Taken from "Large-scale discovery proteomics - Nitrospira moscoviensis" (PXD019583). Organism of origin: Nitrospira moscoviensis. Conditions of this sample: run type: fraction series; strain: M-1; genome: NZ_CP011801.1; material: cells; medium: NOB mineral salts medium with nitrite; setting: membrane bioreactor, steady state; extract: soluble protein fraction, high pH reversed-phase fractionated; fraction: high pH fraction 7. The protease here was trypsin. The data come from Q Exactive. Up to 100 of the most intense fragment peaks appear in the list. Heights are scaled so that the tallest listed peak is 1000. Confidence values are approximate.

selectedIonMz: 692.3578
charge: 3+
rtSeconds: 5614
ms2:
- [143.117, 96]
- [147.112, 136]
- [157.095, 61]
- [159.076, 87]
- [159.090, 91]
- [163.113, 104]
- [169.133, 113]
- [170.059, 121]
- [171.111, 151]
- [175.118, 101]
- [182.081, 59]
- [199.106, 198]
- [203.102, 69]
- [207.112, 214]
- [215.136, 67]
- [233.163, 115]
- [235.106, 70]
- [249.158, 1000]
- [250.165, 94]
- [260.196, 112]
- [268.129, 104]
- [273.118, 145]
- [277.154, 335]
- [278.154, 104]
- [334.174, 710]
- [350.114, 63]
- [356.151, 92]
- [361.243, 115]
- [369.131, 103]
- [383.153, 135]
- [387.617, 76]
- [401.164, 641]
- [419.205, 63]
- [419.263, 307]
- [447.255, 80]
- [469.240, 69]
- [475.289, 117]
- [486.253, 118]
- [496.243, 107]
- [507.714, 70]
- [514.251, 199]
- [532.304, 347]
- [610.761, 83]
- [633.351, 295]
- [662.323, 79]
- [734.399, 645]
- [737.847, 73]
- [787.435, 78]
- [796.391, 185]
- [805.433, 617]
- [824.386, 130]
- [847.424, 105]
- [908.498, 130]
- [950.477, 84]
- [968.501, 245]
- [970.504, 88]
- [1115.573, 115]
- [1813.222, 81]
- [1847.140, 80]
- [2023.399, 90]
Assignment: YIGIPTSDLFYATTGNTLK
Confidence in the match: firm
Modified residues: none | Elemental formula: C96H147N21O30 | Theoretical neutral mass: 2074.0623 Da | Precursor mass error: -5.2 ppm | Share of listed intensity explained: 71% | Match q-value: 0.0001 | Observed mass: 2074.052 Da
Fragment assignments: a(2) = 249.158, b(3) = 334.174, y(7) = 734.399, int. PTSD = 401.164, y(8) = 805.433, y(5) = 532.304, b(2) = 277.154, a(4) = 419.263, y(6) = 633.351, y(9) = 968.501, int. YA-CO = 207.112, int. PTSDL = 514.251, int. PT = 199.106, int. IG = 171.111, int. TGN = 273.118, y(1) = 147.112, y(4) = 475.289, y(10) = 1115.573, y(3) = 361.243, y(2) = 260.196, b(8) = 847.424, int. IG-CO = 143.117, int. TG = 159.076, y(9)-H2O = 950.477, b(4) = 447.255, y(8)-H2O = 787.435, int. YA = 235.106, int. TT = 203.102, int. TL = 215.136